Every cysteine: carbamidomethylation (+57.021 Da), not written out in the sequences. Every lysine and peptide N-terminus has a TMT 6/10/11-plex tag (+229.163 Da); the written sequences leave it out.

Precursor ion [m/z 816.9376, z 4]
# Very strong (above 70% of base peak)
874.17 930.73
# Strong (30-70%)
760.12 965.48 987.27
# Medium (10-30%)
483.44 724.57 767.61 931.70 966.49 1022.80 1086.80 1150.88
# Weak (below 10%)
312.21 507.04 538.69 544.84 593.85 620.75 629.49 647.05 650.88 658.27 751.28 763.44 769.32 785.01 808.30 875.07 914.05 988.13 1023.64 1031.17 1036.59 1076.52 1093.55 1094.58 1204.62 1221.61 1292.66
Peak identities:
874.17  y15^2 or b11^2
930.73  b12^2
965.48  y8
987.27  b13^2
760.12  y13^2 or b9^2
1022.80  b14^2
1150.88  b16^2
966.49  y8+i
724.57  b8^2
483.44  y8^2
1086.80  b15^2
312.21  y2
769.32  y6
1093.55  y9
507.04  y13^3
650.88  b7^2
647.05  y11^2
1292.66  y11
593.85  b6^2
1221.61  y10
1076.52  y9-NH3
1204.62  y10-NH3
1094.58  y9+i
Peptide matches: {"QKEVNENFAIDLIAQQPVNEVDHR": 0.99}
Mods: only the fixed ones
Chemical formula: C137[13C]8H232N38[15N]2O45
Cleavages seen: 11 of 23
Species: Rattus norvegicus
Neutral mass: 3263.721 Da

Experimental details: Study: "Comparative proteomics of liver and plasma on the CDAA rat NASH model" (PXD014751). In terms of species, the sample is from Rattus norvegicus. Sample conditions: strain: Han Wistar (RjHan:WI); time: 12 weeks on diet; diet: CDAA and CSAA animals mixed in one TMT plex. The protease used was trypsin. Measured on Orbitrap Fusion Lumos (CID). MS2 resolution: low (0.5 m/z tolerance).